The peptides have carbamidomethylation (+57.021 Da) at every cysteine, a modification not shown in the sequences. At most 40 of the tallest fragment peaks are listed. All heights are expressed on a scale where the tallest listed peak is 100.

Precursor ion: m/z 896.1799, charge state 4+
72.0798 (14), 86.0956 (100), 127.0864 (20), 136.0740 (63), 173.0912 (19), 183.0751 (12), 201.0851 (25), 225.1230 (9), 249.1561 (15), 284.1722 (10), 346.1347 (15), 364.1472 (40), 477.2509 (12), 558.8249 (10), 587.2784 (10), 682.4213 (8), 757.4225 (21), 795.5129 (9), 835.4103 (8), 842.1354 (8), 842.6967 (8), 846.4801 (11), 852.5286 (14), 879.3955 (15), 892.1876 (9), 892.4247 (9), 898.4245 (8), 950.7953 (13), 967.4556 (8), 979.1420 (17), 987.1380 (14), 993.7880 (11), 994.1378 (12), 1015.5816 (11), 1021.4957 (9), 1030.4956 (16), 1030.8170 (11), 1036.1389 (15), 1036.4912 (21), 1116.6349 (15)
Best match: EAYLQQNAFHPTDTYCEPEK(+43.01)TYGILTAIHK (prob. 0.35)
Neutral mass: 3580.690 Da
Peak labels: y2 (284.1722) | y6 (682.4213) | y7 (795.5129) | y8 (852.5286) | y9 (1015.5816) | y10 (1116.6349) | y10^2 (558.8249) | y13^2 (757.4225) | b2 (201.0851) | b3 (364.1472) | b2-H2O (183.0751) | b3-H2O (346.1347) | b5-H2O (587.2784) | a2 (173.0912) | imm. L/I (86.0956) | imm. Y (136.0740)

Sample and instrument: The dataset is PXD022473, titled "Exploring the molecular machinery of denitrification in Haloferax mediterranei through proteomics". The origin of the sample is Haloferax mediterranei ATCC 33500. Sample details: strain: R-4 (ATCC 33500); material: membrane fraction (detergent micelles); genotype: wild type; treatment: anaerobic with 50 mM nitrate (denitrifying); time: 6 days anaerobic incubation; medium: 20% salt water with 0.5% yeast extract; extract: Triton X-100 solubilised membrane proteins; method: reversed-phase peptide LC, positive ESI QTOF, Auto MS/MS. Cleaved with trypsin. Fragmentation used: CID.